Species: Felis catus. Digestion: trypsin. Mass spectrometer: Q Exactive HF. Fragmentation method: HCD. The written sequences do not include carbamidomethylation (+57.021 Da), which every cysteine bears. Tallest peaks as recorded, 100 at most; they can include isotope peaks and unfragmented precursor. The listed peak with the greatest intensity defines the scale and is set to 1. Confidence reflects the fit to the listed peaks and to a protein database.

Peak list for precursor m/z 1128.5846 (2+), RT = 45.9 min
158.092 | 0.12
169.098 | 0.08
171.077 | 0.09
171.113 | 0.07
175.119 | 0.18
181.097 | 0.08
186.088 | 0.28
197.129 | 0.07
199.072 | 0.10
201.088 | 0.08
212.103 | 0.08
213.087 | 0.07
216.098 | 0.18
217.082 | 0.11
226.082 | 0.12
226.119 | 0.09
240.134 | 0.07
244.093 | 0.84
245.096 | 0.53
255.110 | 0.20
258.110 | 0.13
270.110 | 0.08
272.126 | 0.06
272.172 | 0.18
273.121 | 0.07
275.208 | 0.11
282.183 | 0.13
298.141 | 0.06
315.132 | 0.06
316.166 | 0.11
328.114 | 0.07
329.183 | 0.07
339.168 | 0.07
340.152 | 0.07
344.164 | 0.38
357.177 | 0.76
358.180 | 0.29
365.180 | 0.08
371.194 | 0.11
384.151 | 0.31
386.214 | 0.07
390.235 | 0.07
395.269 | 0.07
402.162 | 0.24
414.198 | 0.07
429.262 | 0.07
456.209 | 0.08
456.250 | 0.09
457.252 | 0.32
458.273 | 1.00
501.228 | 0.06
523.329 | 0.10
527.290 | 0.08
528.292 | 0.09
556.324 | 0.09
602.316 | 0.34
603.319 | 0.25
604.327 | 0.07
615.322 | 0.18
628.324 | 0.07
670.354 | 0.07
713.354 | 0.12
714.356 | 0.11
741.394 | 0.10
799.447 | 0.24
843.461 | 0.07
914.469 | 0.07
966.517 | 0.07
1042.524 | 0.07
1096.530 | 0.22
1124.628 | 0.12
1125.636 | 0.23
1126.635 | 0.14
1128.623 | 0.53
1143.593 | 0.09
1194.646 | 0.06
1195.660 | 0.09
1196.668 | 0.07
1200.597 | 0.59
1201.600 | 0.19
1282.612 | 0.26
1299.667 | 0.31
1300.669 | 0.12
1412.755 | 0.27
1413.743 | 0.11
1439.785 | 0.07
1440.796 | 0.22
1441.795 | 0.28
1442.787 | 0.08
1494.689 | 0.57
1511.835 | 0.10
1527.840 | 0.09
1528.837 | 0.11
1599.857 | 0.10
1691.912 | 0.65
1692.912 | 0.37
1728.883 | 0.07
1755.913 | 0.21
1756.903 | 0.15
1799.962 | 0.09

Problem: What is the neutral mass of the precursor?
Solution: Neutral mass = 2 × (m/z − 1.00728) = 2255.155 Da.

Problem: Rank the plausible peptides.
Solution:
1) NASEVPM(ox)VLVGTQDAISAANPR | 0.99

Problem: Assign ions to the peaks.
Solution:
175.119 y1+
272.172 y2+
386.214 y3+
457.252 y4+
528.292 y5+
615.322 y6+
799.447 y8+
914.469 y9+
1042.524 y10+
1143.593 y11+
1200.597 y12+
1299.667 y13+
1412.755 y14+
1511.835 y15+
1755.913 y17+
186.088 b2+
273.121 b3+
402.162 b4+
501.228 b5+
1691.912 y17-CH4SO+
255.110 b3-H2O+
384.151 b4-H2O+
1096.530 b11-NH3+
158.092 a2+
315.132 int QDA
344.164 int VPM(ox)
1201.600 y12+ isotope
1300.669 y13+ isotope
1692.912 y17-CH4SO+ isotope
1756.903 y17+ isotope
Probable second peptide in the scan: ATGYQELPDWPEEAPDPSVR [z=2] - y4+ 458.273, y6+ 670.354, y7+ 741.394, y11+ 1282.612, y13+ 1494.689